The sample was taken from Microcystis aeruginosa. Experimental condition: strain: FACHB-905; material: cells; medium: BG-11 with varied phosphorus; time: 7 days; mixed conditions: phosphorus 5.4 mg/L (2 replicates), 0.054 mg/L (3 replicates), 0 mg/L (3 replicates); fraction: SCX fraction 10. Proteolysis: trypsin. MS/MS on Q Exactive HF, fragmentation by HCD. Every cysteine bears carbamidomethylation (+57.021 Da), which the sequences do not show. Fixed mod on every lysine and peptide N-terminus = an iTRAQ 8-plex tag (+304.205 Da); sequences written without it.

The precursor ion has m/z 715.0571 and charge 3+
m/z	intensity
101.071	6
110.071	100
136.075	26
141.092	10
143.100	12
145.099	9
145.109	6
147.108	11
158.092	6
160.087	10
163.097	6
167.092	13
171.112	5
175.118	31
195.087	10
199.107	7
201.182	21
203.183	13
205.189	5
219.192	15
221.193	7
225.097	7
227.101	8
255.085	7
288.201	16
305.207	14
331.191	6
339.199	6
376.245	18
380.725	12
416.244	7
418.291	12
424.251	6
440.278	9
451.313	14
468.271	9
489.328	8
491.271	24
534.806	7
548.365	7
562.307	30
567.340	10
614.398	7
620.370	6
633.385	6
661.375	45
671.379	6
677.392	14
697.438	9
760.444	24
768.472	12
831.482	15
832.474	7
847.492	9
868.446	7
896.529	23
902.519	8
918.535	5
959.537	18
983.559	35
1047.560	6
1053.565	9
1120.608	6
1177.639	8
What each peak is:
mz,ion
175.118,y(1)
288.201,y(2)
614.398,y(6)
376.245,b(1)
491.271,b(2)
562.307,b(3)
661.375,b(4)
760.444,b(5)
847.492,b(6)
918.535,b(7)
158.092,y(1)-NH3
633.385,a(4)
110.071,imm. H
Peptide call: ADAVVSAGHSGAAMAAALLR
Assignment confidence: 99%
Calculated mass: 2142.1522 Da | Precursor mass error: -1.3 ppm | Bonds covered: 10 of 19 | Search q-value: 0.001 | Protein match: Phosphate acyltransferase (plsX, B0JXE3) | Location: 86-105 | Observed mass: 2142.149 Da